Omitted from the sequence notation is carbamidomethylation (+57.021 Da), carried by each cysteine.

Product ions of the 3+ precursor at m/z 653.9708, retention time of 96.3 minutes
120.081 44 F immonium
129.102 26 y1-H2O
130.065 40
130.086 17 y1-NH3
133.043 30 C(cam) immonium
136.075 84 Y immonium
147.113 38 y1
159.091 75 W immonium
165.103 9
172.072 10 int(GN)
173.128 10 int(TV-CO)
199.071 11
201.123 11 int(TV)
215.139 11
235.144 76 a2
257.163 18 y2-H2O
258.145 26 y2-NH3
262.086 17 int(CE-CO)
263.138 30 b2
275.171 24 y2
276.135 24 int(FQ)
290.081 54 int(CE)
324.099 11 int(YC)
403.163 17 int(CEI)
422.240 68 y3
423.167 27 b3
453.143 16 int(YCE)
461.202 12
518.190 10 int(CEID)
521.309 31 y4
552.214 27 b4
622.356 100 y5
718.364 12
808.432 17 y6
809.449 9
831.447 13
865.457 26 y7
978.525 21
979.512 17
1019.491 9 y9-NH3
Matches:
* VYCEIDGSGNGWTVFQK	99%
Calculated mass: 1958.8833 Da
Mass error: +3.7 ppm
Intensity explained: 86%
Cleavages seen: 10 of 16
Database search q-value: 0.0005
Source protein: Fibrinogen gamma chain (FGG, P02679)
Protein positions: 206-222
Protein's organism: Homo sapiens
Measured neutral mass: 1958.891 Da
Peptide ends: one end was not made by the enzyme
Residues the ladder does not order: V1-Y2, I5-N10

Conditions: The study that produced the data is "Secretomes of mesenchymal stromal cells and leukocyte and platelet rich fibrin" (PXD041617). The sample analysed here came from Homo sapiens. Conditioned media (48 h supplement-free culture or L-PRF), 3 kDa ultrafiltration, BCA assay, 10 µg protein trypsin digested; 0.5 µg peptides on Ultimate 3000 nano-LC with Orbitrap Exploris 480, label-free quantitation. Sample details: material: L-PRF conditioned medium; extract: conditioned medium, 3 kDa ultrafiltration. Protein digestion was performed with trypsin. The technique used to fragment the peptides was HCD.